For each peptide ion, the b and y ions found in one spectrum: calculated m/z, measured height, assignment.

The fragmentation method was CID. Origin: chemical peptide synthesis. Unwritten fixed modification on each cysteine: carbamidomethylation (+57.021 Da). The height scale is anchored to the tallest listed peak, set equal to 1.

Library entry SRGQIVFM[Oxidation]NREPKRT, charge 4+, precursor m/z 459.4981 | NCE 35
(167.776 0.001) <y4 3+>,
(202.634 0.001) <y3 2+>,
(215.114 0.012) <b4 2+>,
(244.140 0.012) <b2>,
(251.161 0.245) <y4 2+>,
(262.824 0.018) <y6 3+>,
(271.656 0.031) <b5 2+>,
(276.167 0.019) <y2>,
(300.839 0.010) <y7 3+>,
(301.162 0.010) <b3>,
(321.190 0.045) <b6 2+>,
(349.850 0.007) <y8 3+>,
(398.873 0.155) <y9 3+>,
(404.262 0.029) <y3>,
(429.220 0.250) <b4>,
(431.896 0.187) <y10 3+>,
(450.754 0.083) <y7 2+>,
(468.242 0.002) <b8 2+>,
(469.591 0.013) <y11 3+>,
(501.314 0.033) <y4>,
(512.277 0.001) <y12 3+>,
(520.609 0.001) <b13 3+>,
(524.272 0.169) <y8 2+>,
(525.263 0.038) <b9 2+>,
(531.284 0.019) <y13 3+>,
(542.305 0.490) <b5>,
(572.642 0.004) <b14 3+>,
(583.318 0.005) <y14 3+>,
(597.806 1.000) <y9 2+>,
(603.314 0.007) <b10 2+>,
(630.357 0.007) <y5>,
(641.373 0.078) <b6>,
(647.340 0.501) <y10 2+>,
(667.835 0.288) <b11 2+>,
(703.882 0.034) <y11 2+>,
(788.441 0.004) <b7>,
(874.473 0.001) <y14 2+>,
(935.477 0.001) <b8>

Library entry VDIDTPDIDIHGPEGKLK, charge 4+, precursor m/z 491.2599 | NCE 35
(147.113 0.001) <y1>,
(192.123 0.001) <y5 3+>,
(215.103 0.210) <b2>,
(223.160 0.037) <y4 2+>,
(224.474 0.004) <y6 3+>,
(243.482 0.003) <y7 3+>,
(260.197 0.006) <y2>,
(289.168 0.004) <y8 3+>,
(326.863 0.041) <y9 3+>,
(328.187 0.074) <b3>,
(336.208 0.005) <y6 2+>,
(364.719 0.027) <y7 2+>,
(388.292 0.003) <y3>,
(402.900 0.316) <y11 3+>,
(433.248 0.086) <y8 2+>,
(441.242 0.026) <y12 3+>,
(443.214 0.082) <b4>,
(445.313 0.035) <y4>,
(473.593 1.000) <y13 3+>,
(507.275 0.219) <y14 3+>,
(544.261 0.164) <b5>,
(545.618 0.192) <y15 3+>,
(547.304 0.332) <y10 2+>,
(583.312 0.758) <y16 3+>,
(603.846 0.334) <y11 2+>,
(605.976 0.017) <b17 3+>,
(617.801 0.007) <b11 2+>,
(621.655 0.165) <y17 3+>,
(641.314 0.007) <b6>,
(646.312 0.004) <b12 2+>,
(661.359 0.237) <y12 2+>,
(671.409 0.011) <y6>,
(694.838 0.005) <b13 2+>,
(709.886 0.391) <y13 2+>,
(728.430 0.038) <y7>,
(756.341 0.158) <b7>,
(759.360 0.017) <b14 2+>,
(760.409 0.115) <y14 2+>,
(817.923 0.137) <y15 2+>,
(851.918 0.003) <b16 2+>,
(865.489 0.002) <y8>,
(869.425 0.004) <b8>,
(978.573 0.001) <y9>,
(984.452 0.009) <b9>

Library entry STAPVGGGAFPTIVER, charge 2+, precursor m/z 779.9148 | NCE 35
(260.124 0.001) <b3>,
(304.162 0.013) <y2>,
(357.177 0.004) <b4>,
(403.230 0.052) <y3>,
(456.245 0.017) <b5>,
(495.274 0.016) <y9 2+>,
(513.267 0.017) <b6>,
(516.314 0.008) <y4>,
(523.785 0.001) <y10 2+>,
(552.296 0.014) <y11 2+>,
(570.288 0.013) <b7>,
(601.830 0.003) <y12 2+>,
(617.362 0.005) <y5>,
(627.310 0.012) <b8>,
(650.356 1.000) <y13 2+>,
(685.875 0.257) <y14 2+>,
(698.347 0.042) <b9>,
(714.414 0.233) <y6>,
(736.399 0.002) <y15 2+>,
(845.415 0.079) <b10>,
(861.483 0.166) <y7>,
(932.520 0.052) <y8>,
(942.468 0.003) <b11>,
(989.541 0.064) <y9>,
(1043.516 0.005) <b12>,
(1046.563 0.104) <y10>,
(1103.584 0.161) <y11>,
(1156.600 0.037) <b13>,
(1202.653 0.017) <y12>,
(1255.668 0.019) <b14>,
(1299.706 0.034) <y13>,
(1370.743 0.002) <y14>,
(1384.711 0.011) <b15>

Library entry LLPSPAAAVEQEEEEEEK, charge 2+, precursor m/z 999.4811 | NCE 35
(324.228 0.004) <b3>,
(405.198 0.035) <y3>,
(411.260 0.110) <b4>,
(508.313 0.015) <b5>,
(534.241 0.122) <y4>,
(579.350 0.045) <b6>,
(589.738 0.035) <y9 2+>,
(639.273 0.036) <y10 2+>,
(650.387 0.110) <b7>,
(663.283 0.108) <y5>,
(710.310 0.059) <y12 2+>,
(721.424 0.114) <b8>,
(745.828 0.070) <y13 2+>,
(792.326 0.132) <y6>,
(794.355 1.000) <y14 2+>,
(820.493 0.156) <b9>,
(921.368 0.146) <y7>,
(942.939 0.217) <y17 2+>,
(949.535 0.087) <b10>,
(1049.427 0.210) <y8>,
(1077.594 0.105) <b11>,
(1178.469 0.541) <y9>,
(1206.636 0.035) <b12>,
(1277.538 0.402) <y10>,
(1335.679 0.157) <b13>,
(1348.575 0.353) <y11>,
(1419.612 0.124) <y12>,
(1464.722 0.095) <b14>,
(1490.649 0.052) <y13>,
(1587.702 0.337) <y14>,
(1593.764 0.028) <b15>,
(1674.734 0.065) <y15>,
(1722.807 0.053) <b16>,
(1771.787 0.119) <y16>,
(1851.849 0.046) <b17>

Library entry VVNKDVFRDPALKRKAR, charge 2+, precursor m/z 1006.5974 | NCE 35
(374.251 0.010) <y3>,
(441.282 0.002) <b4>,
(470.314 0.009) <y8 2+>,
(530.352 0.007) <y4>,
(556.309 0.018) <b5>,
(605.878 0.002) <y10 2+>,
(655.377 0.004) <b6>,
(658.447 0.005) <y5>,
(677.878 0.004) <b12 2+>,
(679.412 0.005) <y11 2+>,
(728.947 0.211) <y12 2+>,
(771.531 0.005) <y6>,
(786.460 0.036) <y13 2+>,
(802.446 0.008) <b7>,
(819.976 0.009) <b14 2+>,
(850.508 0.020) <y14 2+>,
(884.023 0.070) <b15 2+>,
(907.529 0.010) <y15 2+>,
(919.542 0.202) <b16 2+>,
(939.621 0.900) <y8>,
(958.547 0.103) <b8>,
(1054.648 0.067) <y9>,
(1073.574 1.000) <b9>,
(1170.627 0.001) <b10>,
(1210.749 0.002) <y10>,
(1241.664 0.002) <b11>,
(1354.748 0.008) <b12>,
(1357.818 0.001) <y11>,
(1456.886 0.007) <y12>,
(1482.843 0.012) <b13>,
(1571.913 0.001) <y13>,
(1638.944 0.005) <b14>,
(1767.039 0.002) <b15>,
(1838.076 0.007) <b16>

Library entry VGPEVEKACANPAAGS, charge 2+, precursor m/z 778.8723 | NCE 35
(234.108 0.007) <y3>,
(254.150 0.001) <b3>,
(305.146 0.006) <y4>,
(383.193 0.064) <b4>,
(402.198 0.470) <y5>,
(482.261 0.101) <b5>,
(516.241 0.155) <y6>,
(521.255 0.001) <b10 2+>,
(578.277 0.021) <b11 2+>,
(587.278 0.052) <y7>,
(611.304 0.203) <b6>,
(626.803 0.067) <b12 2+>,
(652.301 0.044) <y13 2+>,
(662.322 0.449) <b13 2+>,
(697.840 1.000) <b14 2+>,
(700.827 0.358) <y14 2+>,
(726.351 0.429) <b15 2+>,
(729.338 0.072) <y15 2+>,
(739.398 0.113) <b7>,
(747.309 0.137) <y8>,
(810.436 0.192) <b8>,
(818.346 0.098) <y9>,
(946.441 0.135) <y10>,
(970.466 0.205) <b9>,
(1041.503 0.358) <b10>,
(1075.484 0.208) <y11>,
(1155.546 0.862) <b11>,
(1174.552 0.061) <y12>,
(1252.599 0.005) <b12>,
(1303.595 0.004) <y13>,
(1323.636 0.042) <b13>,
(1394.673 0.007) <b14>,
(1400.647 0.001) <y14>,
(1457.669 0.001) <y15>

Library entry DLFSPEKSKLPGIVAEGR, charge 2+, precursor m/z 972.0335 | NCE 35
(361.183 0.010) <y3>,
(376.187 0.017) <b3>,
(432.220 0.032) <y4>,
(456.269 0.001) <y9 2+>,
(463.219 0.023) <b4>,
(520.317 0.003) <y10 2+>,
(531.289 0.062) <y5>,
(560.271 0.004) <b5>,
(563.833 0.003) <y11 2+>,
(573.314 0.001) <b10 2+>,
(627.880 0.058) <y12 2+>,
(644.373 0.015) <y6>,
(650.351 0.002) <b12 2+>,
(689.314 0.017) <b6>,
(692.401 0.009) <y13 2+>,
(701.394 0.047) <y7>,
(706.893 0.002) <b13 2+>,
(740.928 0.343) <y14 2+>,
(756.427 0.003) <b14 2+>,
(784.444 0.207) <y15 2+>,
(791.946 0.003) <b15 2+>,
(798.447 1.000) <y8>,
(817.409 0.015) <b7>,
(856.467 0.016) <b16 2+>,
(857.978 0.143) <y16 2+>,
(884.978 0.008) <b17 2+>,
(904.441 0.075) <b8>,
(911.531 0.348) <y9>,
(914.520 0.507) <y17 2+>,
(1032.536 0.101) <b9>,
(1039.626 0.211) <y10>,
(1126.658 0.463) <y11>,
(1145.620 0.144) <b10>,
(1242.673 0.006) <b11>,
(1254.753 0.134) <y12>,
(1299.694 0.007) <b12>,
(1383.795 0.034) <y13>,
(1412.778 0.037) <b13>,
(1480.848 0.181) <y14>,
(1511.847 0.026) <b14>,
(1567.880 0.031) <y15>,
(1582.884 0.009) <b15>,
(1711.927 0.047) <b16>,
(1714.949 0.004) <y16>,
(1768.948 0.011) <b17>

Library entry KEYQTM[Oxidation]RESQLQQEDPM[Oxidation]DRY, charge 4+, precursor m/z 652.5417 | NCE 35
(182.081 0.003) <y1>,
(211.108 0.011) <b3 2+>,
(227.108 0.017) <y3 2+>,
(258.145 0.056) <b2>,
(275.137 0.021) <b4 2+>,
(338.182 0.062) <y2>,
(349.152 0.367) <y5 2+>,
(361.503 0.015) <b8 3+>,
(390.513 0.025) <b9 3+>,
(399.179 0.037) <b6 2+>,
(406.666 0.150) <y6 2+>,
(421.208 0.023) <b3>,
(433.200 0.025) <b10 3+>,
(453.209 0.097) <y3>,
(471.187 0.227) <y7 2+>,
(477.229 0.051) <b7 2+>,
(513.580 0.261) <b12 3+>,
(535.216 0.098) <y8 2+>,
(541.750 0.125) <b8 2+>,
(549.267 0.131) <b4>,
(556.267 0.274) <b13 3+>,
(585.266 0.089) <b9 2+>,
(599.246 1.000) <y9 2+>,
(599.281 1.000) <b14 3+>,
(600.245 0.248) <y4>,
(604.272 0.109) <y14 3+>,
(637.623 0.659) <b15 3+>,
(669.974 0.037) <b16 3+>,
(697.297 0.528) <y5>,
(705.838 0.370) <b11 2+>,
(718.986 0.062) <b17 3+>,
(719.817 0.022) <y11 2+>,
(757.328 0.045) <b18 3+>,
(763.333 0.048) <y12 2+>,
(769.867 0.569) <b12 2+>,
(784.007 0.044) <y18 3+>,
(797.350 0.043) <b6>,
(809.362 0.245) <b19 3+>,
(812.324 0.489) <y6>,
(827.854 0.084) <y13 2+>,
(833.896 0.156) <b13 2+>,
(898.418 0.214) <b14 2+>,
(941.367 0.167) <y7>,
(953.451 0.018) <b7>,
(955.931 0.368) <b15 2+>,
(979.423 0.038) <y15 2+>,
(1004.457 0.020) <b16 2+>,
(1069.426 0.118) <y8>,
(1082.494 0.018) <b8>,
(1135.489 0.027) <b18 2+>,
(1169.526 0.010) <b9>,
(1175.507 0.098) <y18 2+>,
(1197.484 0.007) <y9>

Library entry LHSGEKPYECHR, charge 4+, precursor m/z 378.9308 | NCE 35
(156.593 0.076) <y2 2+>,
(169.595 0.041) <b3 2+>,
(175.119 0.140) <y1>,
(201.089 0.078) <y4 3+>,
(236.608 0.519) <y3 2+>,
(251.150 0.625) <b2>,
(287.794 0.302) <y6 3+>,
(301.129 1.000) <y4 2+>,
(304.824 0.126) <b8 3+>,
(312.178 0.051) <y2>,
(326.674 0.066) <b6 2+>,
(330.492 0.137) <y7 3+>,
(338.182 0.141) <b3>,
(347.838 0.323) <b9 3+>,
(395.204 0.038) <b4>,
(401.182 0.178) <b10 3+>,
(421.524 0.714) <y10 3+>,
(431.187 0.952) <y6 2+>,
(446.868 0.055) <b11 3+>,
(456.732 0.109) <b8 2+>,
(467.211 0.632) <y11 3+>,
(472.209 0.414) <y3>,
(495.235 0.179) <y7 2+>,
(521.254 0.072) <b9 2+>,
(524.246 0.152) <b5>,
(559.756 0.040) <y8 2+>,
(588.267 0.171) <y9 2+>,
(601.251 0.062) <y4>,
(601.269 0.062) <b10 2+>,
(652.341 0.091) <b6>,
(764.314 0.020) <y5>,
(861.367 0.025) <y6>

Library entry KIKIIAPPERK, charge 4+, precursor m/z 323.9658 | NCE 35
(101.743 0.003) <y2 3+>,
(144.757 0.003) <y3 3+>,
(185.644 0.072) <b3 2+>,
(199.488 0.088) <b5 3+>,
(216.632 0.001) <y3 2+>,
(223.167 0.003) <b6 3+>,
(233.138 0.018) <y6 3+>,
(242.186 0.113) <b2>,
(255.518 0.034) <b7 3+>,
(265.158 0.001) <y4 2+>,
(298.728 0.061) <b5 2+>,
(303.214 0.115) <y2>,
(313.685 0.968) <y5 2+>,
(330.883 0.009) <b9 3+>,
(334.247 0.037) <b6 2+>,
(349.203 1.000) <y6 2+>,
(351.226 0.066) <y9 3+>,
(370.281 0.115) <b3>,
(388.920 0.705) <y10 3+>,
(405.745 0.409) <y7 2+>,
(431.300 0.028) <b8 2+>,
(432.257 0.095) <y3>,
(462.287 0.145) <y8 2+>,
(483.365 0.022) <b4>,
(495.821 0.189) <b9 2+>,
(526.335 0.039) <y9 2+>,
(529.309 0.399) <y4>,
(596.449 0.004) <b5>,
(626.362 0.077) <y5>,
(667.487 0.007) <b6>,
(697.399 0.010) <y6>,
(764.539 0.001) <b7>,
(810.483 0.001) <y7>,
(861.592 0.001) <b8>

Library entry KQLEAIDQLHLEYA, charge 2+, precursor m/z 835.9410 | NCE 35
(253.118 0.018) <y2>,
(257.161 0.010) <b2>,
(370.245 0.016) <b3>,
(382.161 0.007) <y3>,
(437.227 0.001) <y7 2+>,
(495.245 0.016) <y4>,
(499.287 0.034) <b4>,
(520.293 0.003) <b9 2+>,
(551.282 0.001) <y9 2+>,
(570.325 0.035) <b5>,
(588.822 0.197) <b10 2+>,
(632.304 0.177) <y5>,
(645.364 0.230) <b11 2+>,
(651.322 0.001) <y11 2+>,
(683.409 0.154) <b6>,
(707.864 0.004) <y12 2+>,
(709.886 1.000) <b12 2+>,
(745.388 0.061) <y6>,
(771.894 0.030) <y13 2+>,
(791.417 0.907) <b13 2+>,
(798.436 0.225) <b7>,
(873.446 0.098) <y7>,
(926.494 0.054) <b8>,
(988.473 0.177) <y8>,
(1039.578 0.187) <b9>,
(1101.557 0.069) <y9>,
(1172.595 0.092) <y10>,
(1176.637 0.157) <b10>,
(1289.721 0.078) <b11>,
(1301.637 0.045) <y11>,
(1414.721 0.077) <y12>,
(1418.764 0.016) <b12>,
(1542.780 0.028) <y13>

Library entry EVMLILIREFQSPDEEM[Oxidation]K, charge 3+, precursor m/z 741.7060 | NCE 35
(212.099 0.004) <y3 2+>,
(229.118 0.026) <b2>,
(294.148 0.016) <y2>,
(334.134 0.005) <y5 2+>,
(360.159 0.057) <b3>,
(382.660 0.094) <y6 2+>,
(423.191 0.026) <y3>,
(426.176 0.128) <y7 2+>,
(473.243 0.064) <b4>,
(484.802 0.027) <b8 2+>,
(490.205 0.054) <y8 2+>,
(549.323 0.060) <b9 2+>,
(552.233 0.044) <y4>,
(563.740 0.092) <y9 2+>,
(586.327 0.124) <b5>,
(622.857 0.061) <b10 2+>,
(628.261 0.126) <y10 2+>,
(667.260 0.090) <y5>,
(686.886 0.327) <b11 2+>,
(699.411 0.178) <b6>,
(706.312 0.444) <y11 2+>,
(730.403 0.228) <b12 2+>,
(762.854 0.529) <y12 2+>,
(764.313 0.413) <y6>,
(812.495 0.086) <b7>,
(819.396 1.000) <y13 2+>,
(836.442 0.030) <b14 2+>,
(851.345 0.451) <y7>,
(875.938 0.749) <y14 2+>,
(932.480 0.238) <y15 2+>,
(965.485 0.027) <b16 2+>,
(968.596 0.055) <b8>,
(979.404 0.177) <y8>,
(998.000 0.306) <y16 2+>,
(1039.003 0.037) <b17 2+>,
(1047.534 0.016) <y17 2+>,
(1097.639 0.090) <b9>,
(1126.472 0.017) <y9>,
(1244.707 0.012) <b10>,
(1255.515 0.019) <y10>,
(1372.766 0.012) <b11>,
(1459.798 0.019) <b12>

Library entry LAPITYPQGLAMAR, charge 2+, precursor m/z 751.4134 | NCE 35
(246.156 0.009) <y2>,
(282.181 0.016) <b3>,
(373.703 0.002) <y7 2+>,
(377.197 0.025) <y3>,
(395.265 0.042) <b4>,
(422.229 0.015) <y8 2+>,
(448.234 0.057) <y4>,
(496.313 0.067) <b5>,
(503.761 0.010) <y9 2+>,
(554.284 0.012) <y10 2+>,
(561.318 0.012) <y5>,
(618.339 0.041) <y6>,
(694.871 0.048) <y13 2+>,
(746.398 0.003) <y7>,
(756.429 0.002) <b7>,
(843.451 1.000) <y8>,
(884.488 0.020) <b8>,
(941.509 0.012) <b9>,
(1006.514 0.305) <y9>,
(1054.593 0.042) <b10>,
(1107.562 0.353) <y10>,
(1125.630 0.021) <b11>,
(1220.646 0.026) <y11>,
(1256.671 0.014) <b12>,
(1317.698 0.033) <y12>,
(1327.708 0.014) <b13>,
(1388.735 0.001) <y13>